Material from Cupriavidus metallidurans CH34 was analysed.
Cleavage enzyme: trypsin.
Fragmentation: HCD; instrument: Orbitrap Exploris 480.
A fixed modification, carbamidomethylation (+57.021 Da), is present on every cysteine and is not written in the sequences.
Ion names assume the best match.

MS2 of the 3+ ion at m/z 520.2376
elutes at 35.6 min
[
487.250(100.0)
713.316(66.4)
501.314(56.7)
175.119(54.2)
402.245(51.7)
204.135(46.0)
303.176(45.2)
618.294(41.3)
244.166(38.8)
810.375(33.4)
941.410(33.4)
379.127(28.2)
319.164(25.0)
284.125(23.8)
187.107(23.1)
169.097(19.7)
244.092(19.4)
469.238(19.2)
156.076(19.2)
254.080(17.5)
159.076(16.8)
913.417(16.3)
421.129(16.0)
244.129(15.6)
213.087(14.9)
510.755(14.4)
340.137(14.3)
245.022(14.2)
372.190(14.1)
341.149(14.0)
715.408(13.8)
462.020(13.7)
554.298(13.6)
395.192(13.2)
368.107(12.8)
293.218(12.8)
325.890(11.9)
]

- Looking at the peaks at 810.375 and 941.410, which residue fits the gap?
  Observed 131.035, residue mass 131.040, matched to methionine (M).

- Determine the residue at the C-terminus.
  Lysine (K).

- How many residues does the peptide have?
  It has 14 residues.

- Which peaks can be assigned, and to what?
  204.14 y2+
319.16 y3+
487.25 y5+
244.13 y5++
618.29 y6+
244.09 b2+
713.32 b6+
810.38 b7+
941.41 b8+
187.11 y2-NH3+
372.19 y4-H2O+
469.24 y5-H2O+
913.42 a8+
169.10 int(PA)
213.09 int(PD)
284.13 int(PAD)

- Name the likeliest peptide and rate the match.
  {"DQTRPDPMMPADGK": "99%"}

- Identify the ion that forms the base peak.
  m/z 487.250 corresponds to y5+, i.e. the last 5 residues (PADGK), charge 1+.

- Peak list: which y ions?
  y2, y3, y5 and y6.

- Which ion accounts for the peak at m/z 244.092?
  The ion at m/z 244.092 is b2+, corresponding to the first 2 residues (DQ), charge 1+.